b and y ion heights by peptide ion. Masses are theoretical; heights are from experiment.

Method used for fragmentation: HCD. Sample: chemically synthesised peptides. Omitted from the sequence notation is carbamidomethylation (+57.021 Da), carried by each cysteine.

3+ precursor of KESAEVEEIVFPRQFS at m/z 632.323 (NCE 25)
106.05 3 y1
253.12 4 y2
317.67 11 y5^2
387.19 8 b7^2
391.20 22 y6^2
416.21 1 b4
440.74 5 y7^2
451.71 26 b8^2
497.28 2 y8^2
508.25 25 b9^2
537.28 3 y4
545.26 7 b5
557.78 15 b10^2
561.80 1 y9^2
626.32 3 y10^2
631.32 2 b11^2
634.33 100 y5
644.33 10 b6
757.90 3 b13^2
773.37 15 b7
781.40 88 y6
821.93 12 b14^2
880.47 47 y7
895.46 8 b15^2
902.41 66 b8
993.55 7 y8
1015.49 50 b9
1114.56 21 b10
1122.59 3 y9
1261.63 1 b11

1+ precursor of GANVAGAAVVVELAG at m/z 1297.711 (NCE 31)
342.18 24 b4
413.21 30 b5
541.27 28 b7
612.31 72 b8
711.38 100 b9
810.45 69 b10
909.52 22 b11
1038.56 16 b12

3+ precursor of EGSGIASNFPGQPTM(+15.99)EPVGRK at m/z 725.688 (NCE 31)
147.11 3 y1
187.07 8 b2
274.10 4 b3
278.68 2 y5^2
303.21 2 y2
331.12 11 b4
360.24 11 y3
416.72 2 y7^2
444.21 6 b5
467.24 2 y8^2
515.25 2 b6
515.77 33 y9^2
556.36 39 y5
579.80 2 y10^2
608.31 6 y11^2
656.84 100 y12^2
685.40 10 y6
730.37 26 y13^2
787.39 7 y14^2
830.91 24 y15^2
832.43 9 y7
863.39 4 b9
866.43 44 y16^2
922.97 2 y17^2
933.48 6 y8
951.48 5 y18^2
995.00 3 y19^2
1023.51 1 y20^2
1030.54 75 y9
1145.52 1 b12
1158.59 3 y10
1215.61 10 y11
1312.67 39 y12
1459.74 2 y13

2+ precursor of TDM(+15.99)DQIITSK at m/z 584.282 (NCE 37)
147.11 35 y1
217.08 30 b2
234.14 61 y2
335.19 100 y3
364.12 10 b3
448.28 56 y4
479.14 7 b4
561.36 25 y5
607.20 8 b5
689.42 15 y6
720.29 4 b6
804.45 32 y7
951.48 6 y8
1066.51 3 y9

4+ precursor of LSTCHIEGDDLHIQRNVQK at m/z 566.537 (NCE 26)
147.11 2 y1
201.12 9 b2
275.17 1 y2
356.68 1 b6^2
379.23 1 y9^3
417.57 1 y10^3
421.20 1 b7^2
443.27 1 y7^2
507.22 1 b9^2
511.80 1 y8^2
555.63 1 y14^3
564.73 2 b10^2
568.34 11 y9^2
599.26 3 b5
601.32 7 y15^3
625.85 2 y10^2
654.66 9 y16^3
663.66 1 b17^3
688.34 54 y17^3
689.81 1 b12^2
706.34 5 b18^3
711.88 7 y12^2
717.35 100 y18^3
772.44 1 y6
776.40 8 y13^2
832.94 6 y14^2
841.39 1 b7
885.53 1 y7
901.47 3 y15^2
981.48 1 y16^2
1128.46 1 b10

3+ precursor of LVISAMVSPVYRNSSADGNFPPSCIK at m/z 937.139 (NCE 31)
147.11 13 y1
213.16 88 b2
260.20 9 y2
326.24 11 b3
413.28 5 b4
420.23 12 y3
484.31 8 b5
604.31 17 y5
615.35 9 b6
701.37 100 y6
848.43 18 y7
1004.98 37 y18^2
1019.50 25 y9
1048.50 53 y19^2
1098.03 33 y20^2
1134.52 13 y10
1163.55 29 y21^2
1199.07 15 y22^2
1205.56 7 y11
1242.59 44 y23^2
1299.13 24 y24^2

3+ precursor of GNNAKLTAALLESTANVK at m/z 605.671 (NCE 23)
147.11 8 y1
357.15 2 b4
360.22 4 y3
421.23 21 b9^2
477.77 49 b10^2
487.78 6 y9^2
532.31 14 y5
534.31 22 b11^2
598.84 16 b12^2
619.34 69 y6
642.35 2 b13^2
748.38 100 y7
770.42 12 b8
834.95 3 b17^2
841.45 51 b9
861.47 46 y8
954.54 68 b10
974.55 7 y9
1067.62 7 b11

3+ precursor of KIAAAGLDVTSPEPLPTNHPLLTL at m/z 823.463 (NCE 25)
132.10 18 y1
233.15 30 y2
470.78 10 b10^2
503.29 46 y9^2
556.37 10 y5
608.36 84 y11^2
627.34 27 b13^2
675.87 32 b14^2
721.41 74 y13^2
732.41 22 b15^2
740.43 17 b8
764.92 19 y14^2
839.50 20 b9
940.55 30 b10
1005.57 100 y9
1027.58 65 b11
1118.62 30 b22^2
1118.66 30 y10
1215.71 40 y11
1253.67 42 b13
1441.80 15 y13

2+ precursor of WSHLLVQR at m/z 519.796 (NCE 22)
175.12 3 y1
274.12 4 b2
303.18 4 y2
383.24 100 y6^2
402.25 6 y3
411.18 11 b3
426.76 23 y7^2
515.33 21 y4
524.26 5 b4
628.41 16 y5
637.35 5 b5
765.47 17 y6
852.51 4 y7

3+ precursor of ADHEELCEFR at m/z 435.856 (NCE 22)
161.60 1 y2^2
175.12 6 y1
187.07 1 b2
226.12 2 y3^2
291.61 7 b5^2
306.13 34 y4^2
322.19 43 y2
324.13 3 b3
348.15 15 b6^2
362.68 10 y5^2
428.17 28 b7^2
451.23 100 y3
453.17 6 b4
492.69 3 b8^2
560.25 1 y8^2
582.22 62 b5
611.26 84 y4
617.76 5 y9^2
695.30 36 b6
724.34 4 y5
855.33 4 b7
984.37 1 b8

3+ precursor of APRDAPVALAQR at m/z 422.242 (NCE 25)
169.10 2 b2
175.12 7 y1
187.61 1 y3^2
220.62 1 b4^2
244.15 12 y4^2
256.13 5 b5^2
279.67 4 y5^2
303.18 16 y2
304.66 99 b6^2
354.20 19 b7^2
374.21 78 y3
377.73 3 y7^2
389.71 15 b8^2
440.23 7 b4
446.26 2 b9^2
481.77 1 b10^2
487.30 67 y4
511.26 46 b5
548.81 1 y10^2
558.34 100 y5
597.34 2 y11^2
608.32 2 b6
657.40 11 y6
707.38 41 b7
754.46 1 y7
778.42 42 b8
891.50 1 b9

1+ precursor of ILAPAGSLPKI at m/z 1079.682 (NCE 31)
227.18 12 b2
260.20 12 y2
298.21 9 b3
357.25 80 y3
395.27 4 b4
466.30 5 b5
470.33 21 y4
523.32 10 b6
557.37 9 y5
610.36 45 b7
614.39 22 y6
685.42 4 y7
723.44 36 b8
782.48 100 y8
853.51 38 y9
966.60 13 y10

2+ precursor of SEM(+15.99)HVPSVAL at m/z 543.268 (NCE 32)
132.10 43 y1
203.14 51 y2
217.08 3 b2
349.15 2 b6^2
364.12 2 b3
392.67 7 b7^2
442.20 5 b8^2
477.72 2 b9^2
486.29 4 y5
501.18 28 b4
600.24 100 b5
697.30 3 b6
784.33 27 b7
883.40 22 b8
954.43 10 b9

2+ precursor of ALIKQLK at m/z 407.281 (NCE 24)
147.11 15 y1
185.13 38 b2
258.68 1 y4^2
260.20 3 y2
277.69 1 b5^2
298.21 4 b3
315.22 38 y5^2
371.76 39 y6^2
388.26 12 y3
426.31 2 b4
516.35 47 y4
554.37 7 b5
629.43 100 y5
667.45 10 b6
742.52 5 y6